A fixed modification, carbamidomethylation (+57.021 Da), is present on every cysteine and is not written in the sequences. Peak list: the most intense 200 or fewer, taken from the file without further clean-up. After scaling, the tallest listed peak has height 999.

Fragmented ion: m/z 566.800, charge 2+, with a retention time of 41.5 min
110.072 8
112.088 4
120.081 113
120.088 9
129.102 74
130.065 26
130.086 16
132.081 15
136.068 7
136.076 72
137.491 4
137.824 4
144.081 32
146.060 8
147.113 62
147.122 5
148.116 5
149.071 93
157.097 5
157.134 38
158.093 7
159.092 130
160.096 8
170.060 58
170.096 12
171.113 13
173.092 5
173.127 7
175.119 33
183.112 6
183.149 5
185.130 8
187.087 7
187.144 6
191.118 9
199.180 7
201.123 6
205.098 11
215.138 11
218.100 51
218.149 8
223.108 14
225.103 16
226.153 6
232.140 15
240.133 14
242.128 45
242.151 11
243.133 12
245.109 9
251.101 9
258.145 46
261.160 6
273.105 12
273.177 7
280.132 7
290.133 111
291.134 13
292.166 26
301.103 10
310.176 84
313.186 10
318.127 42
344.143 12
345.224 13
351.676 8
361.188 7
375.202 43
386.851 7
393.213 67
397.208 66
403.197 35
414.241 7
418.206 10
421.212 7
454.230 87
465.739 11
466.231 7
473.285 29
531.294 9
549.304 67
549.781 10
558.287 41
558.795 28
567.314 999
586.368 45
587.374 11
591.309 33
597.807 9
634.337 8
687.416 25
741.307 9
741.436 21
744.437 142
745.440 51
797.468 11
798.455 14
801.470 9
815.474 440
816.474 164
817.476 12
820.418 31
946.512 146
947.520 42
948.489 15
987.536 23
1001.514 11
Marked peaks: 175.119 y1 +R, 232.140 y2 +G, 345.224 y3 +L, 473.285 y4 +Q, 586.368 y5 +L, 687.416 y6 +T, 744.437 y7 +G, 815.474 y8 +A, 946.512 y9 +M, 318.127 b2 +WM, 158.093 y1-NH3, 797.468 y8-H2O, 798.455 y8-NH3, 290.133 a2, 558.287 precursor-NH3 2+, 171.113 int(LG), 187.144 int(TL-CO), 215.138 int(TL), 242.151 int(LQ), 112.088 imm R-NH3, 159.092 imm W, 160.096 imm W iso1, 291.134 a2 iso1, 587.374 y5 iso1, 745.440 y7 iso1, 816.474 y8 iso1, 817.476 y8 iso2, 947.520 y9 iso1
Suggested sequence: WMAGTLQLGR (confidence 0.99)
Mods: none; Formula: C50H81N15O13S; Calculated monoisotopic mass: 1131.5859 Da; Intensity explained: 36%; Protein's organism: Homo sapiens; Measured neutral mass: 1131.585 Da

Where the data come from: Material from Homo sapiens was analysed. Fragmentation mode: HCD.